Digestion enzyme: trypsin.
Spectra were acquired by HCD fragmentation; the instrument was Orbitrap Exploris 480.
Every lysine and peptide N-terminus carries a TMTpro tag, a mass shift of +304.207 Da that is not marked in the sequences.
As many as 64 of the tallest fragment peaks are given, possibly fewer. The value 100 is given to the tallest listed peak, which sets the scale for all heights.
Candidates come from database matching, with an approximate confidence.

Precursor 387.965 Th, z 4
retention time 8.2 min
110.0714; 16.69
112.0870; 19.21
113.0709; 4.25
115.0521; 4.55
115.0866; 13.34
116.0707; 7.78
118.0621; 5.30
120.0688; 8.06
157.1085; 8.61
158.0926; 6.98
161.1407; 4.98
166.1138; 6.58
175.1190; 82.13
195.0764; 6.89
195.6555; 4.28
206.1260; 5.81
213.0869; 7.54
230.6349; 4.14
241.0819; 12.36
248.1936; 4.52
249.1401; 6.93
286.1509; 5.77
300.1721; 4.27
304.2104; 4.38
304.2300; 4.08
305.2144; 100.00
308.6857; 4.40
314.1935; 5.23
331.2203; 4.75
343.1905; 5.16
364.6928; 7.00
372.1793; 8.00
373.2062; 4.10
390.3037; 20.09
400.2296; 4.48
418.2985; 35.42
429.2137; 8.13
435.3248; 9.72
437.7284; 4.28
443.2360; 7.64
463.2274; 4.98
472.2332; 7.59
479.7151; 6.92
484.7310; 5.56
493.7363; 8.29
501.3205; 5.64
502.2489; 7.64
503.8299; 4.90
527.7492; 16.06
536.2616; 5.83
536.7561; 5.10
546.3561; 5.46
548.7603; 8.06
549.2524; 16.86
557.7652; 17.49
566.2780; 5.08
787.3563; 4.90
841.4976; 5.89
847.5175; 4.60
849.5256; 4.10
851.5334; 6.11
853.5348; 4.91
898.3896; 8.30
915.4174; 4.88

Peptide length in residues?
The peptide is 9 residues long.

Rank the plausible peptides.
1. LQEEERERR, 99%

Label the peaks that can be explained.
m/z 112.0870: immonium R-NH3
m/z 157.1085: y1-H2O
m/z 158.0926: y1-NH3
m/z 166.1138: y2++
m/z 175.1190: y1
m/z 206.1260: y4+++
m/z 230.6349: y3++
m/z 249.1401: y5+++
m/z 300.1721: y4-NH3++
m/z 305.2144: whole tag
m/z 308.6857: y4++
m/z 314.1935: y2-NH3
m/z 331.2203: y2
m/z 364.6928: y5-NH3++
m/z 373.2062: y5++
m/z 390.3037: a1
m/z 418.2985: b1
m/z 429.2137: y6-NH3++
m/z 437.7284: y6++
m/z 443.2360: y3-NH3
m/z 493.7363: y7-NH3++
m/z 502.2489: y7++
m/z 546.3561: b2
m/z 557.7652: y8-NH3++
m/z 566.2780: y8++

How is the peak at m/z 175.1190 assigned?
The signal at m/z 175.1190 is annotated y1: the last residue (R), charge 1+.

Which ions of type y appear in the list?
y1, y2, y3, y4, y5, y6, y7 and y8.

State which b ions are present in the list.
b1 and b2.

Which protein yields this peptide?
Small ribosomal subunit protein eS17 (RPS17, P08708), residues 73 to 81.